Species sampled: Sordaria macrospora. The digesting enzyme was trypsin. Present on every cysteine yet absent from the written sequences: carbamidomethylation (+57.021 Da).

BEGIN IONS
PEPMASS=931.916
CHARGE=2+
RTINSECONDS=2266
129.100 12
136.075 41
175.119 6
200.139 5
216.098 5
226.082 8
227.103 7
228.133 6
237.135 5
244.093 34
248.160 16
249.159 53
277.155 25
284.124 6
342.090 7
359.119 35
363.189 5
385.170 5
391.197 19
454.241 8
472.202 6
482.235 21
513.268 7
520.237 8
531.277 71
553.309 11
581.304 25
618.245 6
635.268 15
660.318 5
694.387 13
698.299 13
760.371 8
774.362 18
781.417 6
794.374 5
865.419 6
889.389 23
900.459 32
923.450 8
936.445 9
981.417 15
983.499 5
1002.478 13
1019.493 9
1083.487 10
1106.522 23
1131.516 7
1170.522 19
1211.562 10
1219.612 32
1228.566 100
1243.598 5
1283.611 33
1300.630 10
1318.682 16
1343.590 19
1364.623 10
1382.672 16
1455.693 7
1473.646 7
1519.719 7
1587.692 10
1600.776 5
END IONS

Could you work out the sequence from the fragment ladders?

The precursor ion at m/z 931.916 carries charge 2+, so its neutral mass is 1861.817 Da.

y ions: C-terminus first, starting mass water plus a proton (19.018):
y2 248.160: +229.142 = a mass that would fit K + T
y3 363.189: +115.029 = D
y5 531.277: +168.088 = a mass that would fit A + P
y6 660.318: +129.041 = E
y7 774.362: +114.044 = N
y8 889.389: +115.027 = D
y9 1002.478: +113.089 = L/I
y10 1131.516: +129.038 = E
y11 1228.566: +97.050 = P
y12 1343.590: +115.024 = D
MH+ exceeds the last y ion by 519.23, corresponding to a gap of unknown composition

From the N-terminus, the b series, with one proton (1.007) as its origin:
b2 277.155: +276.148 = a mass that would fit L/I + Y
b3 391.197: +114.042 = N
b4 520.237: +129.040 = E
b5 635.268: +115.031 = D

So far the sequence reads [276.148 Da]NEDPELDNE[168.088 Da]D[229.142 Da], with masses in place of the unread parts. Each L may be isoleucine.

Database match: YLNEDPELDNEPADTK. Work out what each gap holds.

- YL: calculated 276.147, observed 276.148
- PA: calculated 168.090, observed 168.088
- TK: calculated 229.143, observed 229.142
Peptide mass: 1861.822 Da (calculated).

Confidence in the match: 0.99
Interpreted peaks: 136.075 = imm. Y, 200.139 = int(LN-CO), 216.098 = int(NE-CO), 226.082 = int(NE-H2O), 227.103 = int(PE), 228.133 = int(LN), 244.093 = int(NE), 248.160 = y2+, 249.159 = a2+, 277.155 = b2+, 284.124 = int(PAD), 359.119 = int(NED), 363.189 = y3+, 385.170 = int(PADT), 391.197 = b3+, 472.202 = int(LNED), 513.268 = y5-H2O+, 520.237 = b4+, 531.277 = y5+, 618.245 = b5-NH3+, 635.268 = b5+, 660.318 = y6+, 698.299 = int(PELDNE), 774.362 = y7+, 889.389 = y8+, 1002.478 = y9+, 1131.516 = y10+, 1228.566 = y11+, 1343.590 = y12+
Likely interfering peptide: STGVHVLSMAASGSSGM(ox)LR (2+, m/z 932.46): 175.119 = y1+, 482.235 = b5+, 581.304 = b6+, 694.387 = b7+, 781.417 = b8+, 983.499 = b10+, 1083.487 = y11+, 1170.522 = y12+, 1283.611 = y13+, 1382.672 = y14+